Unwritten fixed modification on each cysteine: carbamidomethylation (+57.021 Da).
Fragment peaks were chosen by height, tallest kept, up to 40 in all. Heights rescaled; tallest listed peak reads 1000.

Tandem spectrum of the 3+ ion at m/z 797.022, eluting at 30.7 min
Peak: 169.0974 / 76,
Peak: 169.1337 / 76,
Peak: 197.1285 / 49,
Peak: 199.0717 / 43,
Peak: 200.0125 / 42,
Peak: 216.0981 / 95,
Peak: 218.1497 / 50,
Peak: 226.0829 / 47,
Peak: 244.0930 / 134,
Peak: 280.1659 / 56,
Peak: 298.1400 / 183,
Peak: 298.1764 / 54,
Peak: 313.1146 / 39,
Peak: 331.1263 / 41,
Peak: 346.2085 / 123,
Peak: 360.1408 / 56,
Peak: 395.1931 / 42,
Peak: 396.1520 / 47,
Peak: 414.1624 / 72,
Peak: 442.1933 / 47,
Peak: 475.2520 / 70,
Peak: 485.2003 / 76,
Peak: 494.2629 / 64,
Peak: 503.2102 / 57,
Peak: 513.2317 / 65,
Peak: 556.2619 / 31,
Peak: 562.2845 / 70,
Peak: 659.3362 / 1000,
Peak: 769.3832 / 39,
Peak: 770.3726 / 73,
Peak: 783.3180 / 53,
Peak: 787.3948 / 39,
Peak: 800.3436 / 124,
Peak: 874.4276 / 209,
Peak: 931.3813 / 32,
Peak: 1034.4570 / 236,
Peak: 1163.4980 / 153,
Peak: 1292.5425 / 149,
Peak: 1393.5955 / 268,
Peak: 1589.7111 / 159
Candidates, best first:
1. NESTAPAEPVTEECSQPSEGAAK	99%
Molecular formula: C96H153N27O42S
Share of listed intensity explained: 96%
Backbone bonds with an ion: 15 of 22
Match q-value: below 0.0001
Protein: DUF1858 domain-containing protein (FUT82_08660, A0A0B7GPE6)
Protein positions: 415-437
Precursor neutral mass: 2388.044 Da
Order not fixed by the main ion series: N1-E2, T4-A5, P6-E8, P9-V10, G20-A21, A22-K23
Matched peaks:
int. AP	169.0974
int. PV-CO	169.1337
int. PV	197.1285
a2	216.0981
y2	218.1497
b2-H2O	226.0829
b2	244.0930
int. PVT-H2O	280.1659
int. PAE	298.1400
int. PVT	298.1764
b3-H2O	313.1146
b3	331.1263
y4	346.2085
int. TEE	360.1408
int. PAEP	395.1931
b4-H2O	414.1624
int. QPSE	442.1933
y5	475.2520
b5-H2O	485.2003
int. PAEPV	494.2629
b5	503.2102
int. PSEGAA	513.2317
int. PVTEE	556.2619
y6	562.2845
y7	659.3362
y8-H2O	769.3832
y8-NH3	770.3726
b8-NH3	783.3180
y8	787.3948
b8	800.3436
y9	874.4276
y10	1034.4570
y11	1163.4980
y12	1292.5425
y13	1393.5955
y15	1589.7111

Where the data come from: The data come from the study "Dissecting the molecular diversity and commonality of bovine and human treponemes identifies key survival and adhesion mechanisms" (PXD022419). Digested with trypsin. MS used: Q Exactive.